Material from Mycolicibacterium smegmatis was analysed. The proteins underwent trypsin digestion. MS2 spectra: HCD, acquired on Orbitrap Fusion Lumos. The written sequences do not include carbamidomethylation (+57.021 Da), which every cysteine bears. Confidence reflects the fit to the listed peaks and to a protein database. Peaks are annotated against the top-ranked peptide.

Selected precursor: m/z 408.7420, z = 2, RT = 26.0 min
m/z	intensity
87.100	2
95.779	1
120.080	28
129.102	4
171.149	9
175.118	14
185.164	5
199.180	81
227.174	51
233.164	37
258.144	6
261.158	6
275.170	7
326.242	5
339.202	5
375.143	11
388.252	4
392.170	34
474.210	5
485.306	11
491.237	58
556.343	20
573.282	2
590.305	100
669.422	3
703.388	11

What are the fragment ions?
175.118 -> y1, 392.170 -> y3, 491.237 -> y4, 590.305 -> y5, 703.388 -> y6, 227.174 -> b2, 326.242 -> b3, 375.143 -> y3-NH3, 474.210 -> y4-NH3, 573.282 -> y5-NH3, 199.180 -> a2

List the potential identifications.
- LLVVGCR | 0.99

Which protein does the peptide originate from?
UspA domain protein (MSMEI_3854, I7G3Z3), residues 115 to 121; it is shared, with other genes numbering 1.

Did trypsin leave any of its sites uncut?
The peptide contains none.

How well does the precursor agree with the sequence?
Computed m/z 408.7416, giving +0.9 ppm error.